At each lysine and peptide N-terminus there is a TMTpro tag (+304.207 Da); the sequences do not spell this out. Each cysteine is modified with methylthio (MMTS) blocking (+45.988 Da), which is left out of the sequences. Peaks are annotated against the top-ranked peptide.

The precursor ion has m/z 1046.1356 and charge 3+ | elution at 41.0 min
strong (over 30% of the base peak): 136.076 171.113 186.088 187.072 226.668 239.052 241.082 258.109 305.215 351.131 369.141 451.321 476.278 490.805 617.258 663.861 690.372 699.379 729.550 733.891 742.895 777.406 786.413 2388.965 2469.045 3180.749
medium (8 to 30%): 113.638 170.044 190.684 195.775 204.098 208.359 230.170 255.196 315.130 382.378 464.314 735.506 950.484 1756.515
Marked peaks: 239.052 [y2 +AC] | 490.805 [b4(2+)] | 663.861 [b8(2+)] | 699.379 [b9(2+) +A] | 742.895 [b10(2+) +S] | 786.413 [b11(2+) +S] | 690.372 [b9-H2O(2+)] | 733.891 [b10-H2O(2+)] | 777.406 [b11-H2O(2+)] | 315.130 [int. EQG] | 305.215 [whole tag]
Proposed sequence: KEGGGDSSASSPTEEEQEQGEIGAC
Match probability: 0.90
PTMs: only the fixed ones
Calculated mass: 3135.4105 Da
Share of listed intensity explained: 35%
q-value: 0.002
Protein match: MARCKS-related protein (MARCKSL1, P49006)
Location: 110-134
Taxon: Homo sapiens
Cleavage: one end was not made by the enzyme
Residues whose order the peaks leave open: K1-G4, G5-S8, P12-G23, A24-C25

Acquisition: The sample originates from Homo sapiens. Protease for the digest: trypsin. Mass spectrometer Orbitrap Exploris 480, fragmentation HCD.